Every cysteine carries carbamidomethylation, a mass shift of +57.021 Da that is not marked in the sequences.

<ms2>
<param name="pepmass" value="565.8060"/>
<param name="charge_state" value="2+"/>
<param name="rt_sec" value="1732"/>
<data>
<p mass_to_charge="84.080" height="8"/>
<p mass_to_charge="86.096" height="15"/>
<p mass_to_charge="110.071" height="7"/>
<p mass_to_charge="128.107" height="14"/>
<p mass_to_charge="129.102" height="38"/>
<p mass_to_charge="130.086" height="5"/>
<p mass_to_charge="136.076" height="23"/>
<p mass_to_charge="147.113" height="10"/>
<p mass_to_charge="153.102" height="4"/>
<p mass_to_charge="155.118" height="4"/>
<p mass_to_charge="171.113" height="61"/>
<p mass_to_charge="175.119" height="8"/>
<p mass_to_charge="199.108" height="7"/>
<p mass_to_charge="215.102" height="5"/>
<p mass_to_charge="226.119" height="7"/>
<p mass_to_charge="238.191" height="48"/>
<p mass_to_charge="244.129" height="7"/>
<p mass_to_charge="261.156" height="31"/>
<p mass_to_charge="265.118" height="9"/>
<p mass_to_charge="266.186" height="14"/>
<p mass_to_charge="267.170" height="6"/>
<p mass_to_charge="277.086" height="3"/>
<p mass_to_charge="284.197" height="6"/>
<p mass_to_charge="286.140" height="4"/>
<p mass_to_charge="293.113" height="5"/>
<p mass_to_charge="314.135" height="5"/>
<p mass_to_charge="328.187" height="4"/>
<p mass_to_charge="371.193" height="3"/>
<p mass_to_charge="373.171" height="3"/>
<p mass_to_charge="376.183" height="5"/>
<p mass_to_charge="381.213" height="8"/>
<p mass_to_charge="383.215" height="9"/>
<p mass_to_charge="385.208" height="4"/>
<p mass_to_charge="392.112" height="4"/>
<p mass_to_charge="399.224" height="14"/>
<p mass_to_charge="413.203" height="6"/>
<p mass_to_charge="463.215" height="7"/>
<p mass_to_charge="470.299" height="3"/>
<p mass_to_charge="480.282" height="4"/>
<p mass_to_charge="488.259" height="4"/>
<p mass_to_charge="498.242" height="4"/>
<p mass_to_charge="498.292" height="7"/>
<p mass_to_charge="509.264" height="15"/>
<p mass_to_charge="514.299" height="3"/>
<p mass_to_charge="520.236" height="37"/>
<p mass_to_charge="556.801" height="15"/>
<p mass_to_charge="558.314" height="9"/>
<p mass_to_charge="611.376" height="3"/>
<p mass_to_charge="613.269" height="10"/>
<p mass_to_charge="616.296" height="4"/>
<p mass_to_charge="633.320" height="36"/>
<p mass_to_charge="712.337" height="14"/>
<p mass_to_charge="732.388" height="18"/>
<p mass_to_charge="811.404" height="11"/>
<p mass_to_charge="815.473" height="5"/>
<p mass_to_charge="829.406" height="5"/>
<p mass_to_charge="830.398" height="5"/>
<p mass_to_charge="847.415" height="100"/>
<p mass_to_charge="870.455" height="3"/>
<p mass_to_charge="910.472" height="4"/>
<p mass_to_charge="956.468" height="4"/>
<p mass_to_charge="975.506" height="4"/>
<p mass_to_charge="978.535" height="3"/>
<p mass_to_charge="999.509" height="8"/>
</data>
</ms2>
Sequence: [Acetyl]-IKDVLGSDNK
Conf.: 75%
Other contenders: IK[Acetyl]DVLGSDNK, 10%; none of these, 15%
The peaks do not settle the modification site.
Source protein: Fructose-1,6-bisphosphate aldolase, class II (fba, A0A2A6ECV4); Residues: 323-332
Marked peaks under the best match:
- y8, 847.415
- internal-LG, 171.113
- y1-18, 129.102
- y5, 520.236
- y6, 633.320
- y2, 261.156
- y7, 732.388
- immonium L/I, 86.096
- p-18^2, 556.801
- b3, 399.224
- a1, 128.107
- b2-18, 266.186
- y1, 147.113
- immonium K-17, 84.080
- b3-18, 381.213
- y4, 463.215
- b4, 498.292
- y2-17, 244.129
- b2, 284.197
- b2-17, 267.170
- internal-DV, 215.102
- y8-18, 829.406
- y3, 376.183
- y1-17, 130.086
- y9, 975.506
- y9^2, 488.259
- internal-DVLG, 385.208
- b4-18, 480.282
- y6-17, 616.296
- internal-DVL, 328.187
- a4, 470.299
- b8, 870.455
- b5, 611.376
- internal-LGSD, 373.171

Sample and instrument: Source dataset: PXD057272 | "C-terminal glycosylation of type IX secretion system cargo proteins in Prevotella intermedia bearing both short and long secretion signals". Sample source (organism): Prevotella intermedia ATCC 25611 = DSM 20706. Recorded for this sample: strain: ATCC 25611; medium: brain-heart infusion and tryptic soy broth with hemin, vitamin K and cysteine; time: 24 h growth. Protease: trypsin. Instrument of acquisition: Orbitrap Fusion Lumos.